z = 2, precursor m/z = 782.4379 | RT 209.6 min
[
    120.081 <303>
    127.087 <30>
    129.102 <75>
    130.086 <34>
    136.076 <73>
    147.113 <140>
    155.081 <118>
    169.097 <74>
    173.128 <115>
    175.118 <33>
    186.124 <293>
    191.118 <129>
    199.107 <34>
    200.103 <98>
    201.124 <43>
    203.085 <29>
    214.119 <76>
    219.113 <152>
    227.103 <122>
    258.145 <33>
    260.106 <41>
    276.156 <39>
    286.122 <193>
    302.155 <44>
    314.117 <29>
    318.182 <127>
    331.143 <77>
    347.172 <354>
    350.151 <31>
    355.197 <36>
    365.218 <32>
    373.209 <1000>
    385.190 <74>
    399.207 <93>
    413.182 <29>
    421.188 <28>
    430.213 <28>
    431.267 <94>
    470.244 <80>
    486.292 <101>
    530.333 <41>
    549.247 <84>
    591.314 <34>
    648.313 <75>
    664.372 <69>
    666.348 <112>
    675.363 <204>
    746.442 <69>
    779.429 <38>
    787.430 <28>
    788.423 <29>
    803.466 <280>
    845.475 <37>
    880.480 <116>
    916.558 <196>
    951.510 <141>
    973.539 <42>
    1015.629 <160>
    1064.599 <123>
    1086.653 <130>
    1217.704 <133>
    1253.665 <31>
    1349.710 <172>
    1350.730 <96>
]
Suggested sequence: FAQMAVLGFIIPEK [0.90]
Molecular formula: C75H118N16O18S; Mass error: +5.2 ppm; Explained intensity: 61%; Measured neutral mass: 1562.861 Da; Residues the ladder does not order: F1-A2, F9-I10
Labelled peaks: 147.113 is y1; 276.156 is y2; 373.209 is y3; 486.292 is y4; 746.442 is y6; 803.466 is y7; 916.558 is y8; 1015.629 is y9; 1086.653 is y10; 1217.704 is y11; 219.113 is b2; 347.172 is b3; 549.247 is b5; 648.313 is b6; 129.102 is y1-H2O; 130.086 is y1-NH3; 258.145 is y2-H2O; 355.197 is y3-H2O; 664.372 is y12-H2O++; 191.118 is a2; 199.107 is internal PE-CO; 200.103 is internal AQ; 203.085 is internal MA; 227.103 is internal PE; 260.106 is internal QM; 302.155 is internal MAV; 318.182 is internal LGF; 331.143 is internal AQM; 430.213 is internal QMAV; 431.267 is internal LGFI; 120.081 is imm. F

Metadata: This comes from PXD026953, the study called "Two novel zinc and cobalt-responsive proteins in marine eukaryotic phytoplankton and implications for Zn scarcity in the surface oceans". The sample: organism: Thalassiosira pseudonana; strain: CCMP1335; material: whole cells; treatment: zinc added (no cobalt); time: log phase; medium: EDTA-buffered trace metal seawater medium. The proteins underwent trypsin digestion. The mass spectrometer was Q Exactive.